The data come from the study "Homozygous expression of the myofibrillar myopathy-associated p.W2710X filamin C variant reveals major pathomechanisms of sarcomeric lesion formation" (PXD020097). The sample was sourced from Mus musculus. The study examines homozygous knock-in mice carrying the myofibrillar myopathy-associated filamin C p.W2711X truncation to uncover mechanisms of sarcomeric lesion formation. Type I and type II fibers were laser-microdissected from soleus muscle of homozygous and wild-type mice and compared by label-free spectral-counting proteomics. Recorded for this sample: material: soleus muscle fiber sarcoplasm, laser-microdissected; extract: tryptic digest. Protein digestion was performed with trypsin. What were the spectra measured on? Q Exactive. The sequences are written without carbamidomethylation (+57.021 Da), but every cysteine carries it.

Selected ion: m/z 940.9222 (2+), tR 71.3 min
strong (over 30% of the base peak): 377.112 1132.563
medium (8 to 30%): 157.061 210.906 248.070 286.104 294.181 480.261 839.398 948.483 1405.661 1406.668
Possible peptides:
- SCEVSGEPSPEIEWFK - 90%
Molecular formula: C83H121N19O29S
Mass error: +0.0 ppm
Cleavages seen: 7 of 15
From protein: Titin (Ttn, A2ASS6)
Specificity: one end was not made by the enzyme
Order not shown by the fragments: S1-C2, S5-E7, P8-S9, P10-E13, F15-K16
Peaks accounted for: 248.070 b2+ | 294.181 y2+ | 377.112 b3+ | 480.261 y3+ | 948.483 y7+ | 1132.563 y9+ | 1405.661 y12+ | 1406.668 y12+ isotope